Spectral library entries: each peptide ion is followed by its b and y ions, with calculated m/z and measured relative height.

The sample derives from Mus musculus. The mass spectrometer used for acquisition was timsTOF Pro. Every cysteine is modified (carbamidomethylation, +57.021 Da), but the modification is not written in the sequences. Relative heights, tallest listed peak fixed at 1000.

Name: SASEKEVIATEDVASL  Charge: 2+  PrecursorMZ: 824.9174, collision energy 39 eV
BEGIN PEAKS
mz 389.239 abund 774 (y4)
mz 503.246 abund 560 (b5)
mz 504.266 abund 1000 (y5)
mz 632.289 abund 488 (b6)
mz 633.309 abund 619 (y6)
mz 731.357 abund 845 (b7)
mz 734.357 abund 417 (y7)
mz 805.394 abund 726 (y8)
mz 844.441 abund 821 (b8)
mz 915.478 abund 893 (b9)
mz 918.478 abund 464 (y9)
mz 1016.526 abund 440 (b10)
END PEAKS

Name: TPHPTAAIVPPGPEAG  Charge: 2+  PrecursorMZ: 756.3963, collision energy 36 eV
BEGIN PEAKS
mz 336.167 abund 289 (b3)
mz 373.172 abund 404 (y4)
mz 527.246 abund 356 (y6)
mz 534.267 abund 399 (b5)
mz 624.299 abund 1000 (y7)
mz 676.341 abund 298 (b7)
mz 723.367 abund 202 (y8)
mz 789.425 abund 149 (b8)
mz 888.494 abund 298 (b9)
mz 985.547 abund 370 (b10)
END PEAKS

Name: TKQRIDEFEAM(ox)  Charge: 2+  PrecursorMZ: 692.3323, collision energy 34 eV
BEGIN PEAKS
mz 513.201 abund 408 (y4)
mz 514.310 abund 662 (b4)
mz 627.394 abund 648 (b5)
mz 742.421 abund 394 (b6)
mz 871.463 abund 141 (b7)
mz 1018.532 abund 1000 (b8)
END PEAKS

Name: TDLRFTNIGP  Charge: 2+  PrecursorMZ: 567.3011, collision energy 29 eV
BEGIN PEAKS
mz 486.267 abund 495 (b4)
mz 633.336 abund 369 (b5)
mz 734.383 abund 1000 (b6)
mz 804.436 abund 437 (y7)
mz 848.426 abund 699 (b7)
mz 917.520 abund 214 (y8)
mz 961.510 abund 622 (b8)
mz 1018.532 abund 543 (b9)
END PEAKS

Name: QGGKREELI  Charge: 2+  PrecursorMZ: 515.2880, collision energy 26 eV
BEGIN PEAKS
mz 374.229 abund 536 (y3)
mz 503.271 abund 408 (y4)
mz 527.305 abund 480 (b5)
mz 656.347 abund 440 (b6)
mz 659.372 abund 400 (y5)
mz 785.390 abund 632 (b7)
mz 787.467 abund 400 (y6)
mz 844.489 abund 752 (y7)
mz 898.474 abund 232 (b8)
mz 901.510 abund 1000 (y8)
END PEAKS

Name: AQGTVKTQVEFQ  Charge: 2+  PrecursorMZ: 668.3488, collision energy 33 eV
BEGIN PEAKS
mz 358.172 abund 381 (b4)
mz 457.241 abund 433 (b5)
mz 686.383 abund 425 (b7)
mz 751.362 abund 187 (y6)
mz 814.442 abund 515 (b8)
mz 879.457 abund 567 (y7)
mz 913.510 abund 463 (b9)
mz 978.525 abund 75 (y8)
mz 1042.553 abund 1000 (b10)
mz 1079.573 abund 373 (y9)
END PEAKS

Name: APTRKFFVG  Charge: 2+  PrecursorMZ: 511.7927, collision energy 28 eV
BEGIN PEAKS
mz 426.246 abund 541 (b4)
mz 554.341 abund 741 (b5)
mz 597.340 abund 471 (y5)
mz 701.409 abund 235 (b6)
mz 753.441 abund 753 (y6)
mz 848.478 abund 1000 (b7)
mz 854.488 abund 294 (y7)
mz 951.541 abund 635 (y8)
END PEAKS

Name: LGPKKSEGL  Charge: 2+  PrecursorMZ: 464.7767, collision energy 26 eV
BEGIN PEAKS
mz 318.166 abund 424 (y3)
mz 524.355 abund 394 (b5)
mz 533.293 abund 439 (y5)
mz 611.388 abund 371 (b6)
mz 661.388 abund 780 (y6)
mz 740.430 abund 280 (b7)
mz 758.441 abund 651 (y7)
mz 797.452 abund 674 (b8)
mz 815.462 abund 1000 (y8)
END PEAKS

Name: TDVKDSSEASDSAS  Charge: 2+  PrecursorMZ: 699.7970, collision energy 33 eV
BEGIN PEAKS
mz 316.150 abund 771 (b3)
mz 379.146 abund 471 (y4)
mz 444.245 abund 900 (b4)
mz 466.178 abund 900 (y5)
mz 537.215 abund 929 (y6)
mz 559.272 abund 671 (b5)
mz 646.304 abund 857 (b6)
mz 666.258 abund 314 (y7)
mz 733.336 abund 600 (b7)
mz 753.290 abund 1000 (y8)
mz 862.379 abund 586 (b8)
mz 933.416 abund 414 (b9)
mz 1020.448 abund 500 (b10)
mz 1083.444 abund 671 (y11)
END PEAKS

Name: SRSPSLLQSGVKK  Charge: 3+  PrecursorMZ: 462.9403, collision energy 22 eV
BEGIN PEAKS
mz 323.698 abund 307 (y6 2+)
mz 331.172 abund 349 (b3)
mz 380.240 abund 323 (y7 2+)
mz 431.298 abund 252 (y4)
mz 435.246 abund 235 (b8 2+)
mz 478.762 abund 365 (b9 2+)
mz 515.257 abund 765 (b5)
mz 518.330 abund 403 (y5)
mz 572.340 abund 273 (y11 2+)
mz 628.341 abund 1000 (b6)
mz 646.388 abund 996 (y6)
mz 650.391 abund 84 (y12 2+)
mz 741.425 abund 399 (b7)
mz 759.472 abund 298 (y7)
mz 869.484 abund 139 (b8)
mz 872.556 abund 101 (y8)
mz 1013.537 abund 172 (b10)
END PEAKS